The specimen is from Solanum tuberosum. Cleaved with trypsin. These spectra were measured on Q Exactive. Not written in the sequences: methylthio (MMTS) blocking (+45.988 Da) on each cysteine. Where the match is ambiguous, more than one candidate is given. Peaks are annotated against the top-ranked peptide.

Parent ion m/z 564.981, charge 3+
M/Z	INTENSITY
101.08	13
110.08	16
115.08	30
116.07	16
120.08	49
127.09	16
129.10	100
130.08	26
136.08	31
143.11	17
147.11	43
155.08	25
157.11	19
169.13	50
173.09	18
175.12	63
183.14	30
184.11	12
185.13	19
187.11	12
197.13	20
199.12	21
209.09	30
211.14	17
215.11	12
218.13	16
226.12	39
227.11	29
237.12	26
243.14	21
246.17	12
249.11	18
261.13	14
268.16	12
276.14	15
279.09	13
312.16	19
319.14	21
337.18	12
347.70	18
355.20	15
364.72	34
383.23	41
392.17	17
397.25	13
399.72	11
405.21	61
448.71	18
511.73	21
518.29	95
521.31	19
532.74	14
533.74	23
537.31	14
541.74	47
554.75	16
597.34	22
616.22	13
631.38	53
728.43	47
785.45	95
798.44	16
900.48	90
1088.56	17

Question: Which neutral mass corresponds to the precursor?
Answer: 1691.921 Da [(m/z − 1.00728) × 3].

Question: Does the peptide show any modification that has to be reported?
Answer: No, none to report.

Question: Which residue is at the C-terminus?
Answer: Arginine (R)

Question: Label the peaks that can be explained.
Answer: 175.12 y1 +R, 405.21 y3 +TE, 518.29 y4 +L, 631.38 y5 +L, 728.43 y6 +P, 364.72 y6²⁺, 785.45 y7 +G, 900.48 y8 +D, 597.34 b5, 347.70 b6²⁺ +P, 312.16 int PVD, 337.18 int KPE-H2O, 355.20 int KPE

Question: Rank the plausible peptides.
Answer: NKKPEPVDGPLLTER
Probability: 99%
Other possibilities: none

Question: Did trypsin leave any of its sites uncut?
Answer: Missed cleavages: 1; C-terminal to K2.

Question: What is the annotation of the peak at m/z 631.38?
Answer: The peak at m/z 631.38 is assigned to y5, which represents the last 5 residues (LLTER), charge 1+.

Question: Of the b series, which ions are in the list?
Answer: b5 and b6.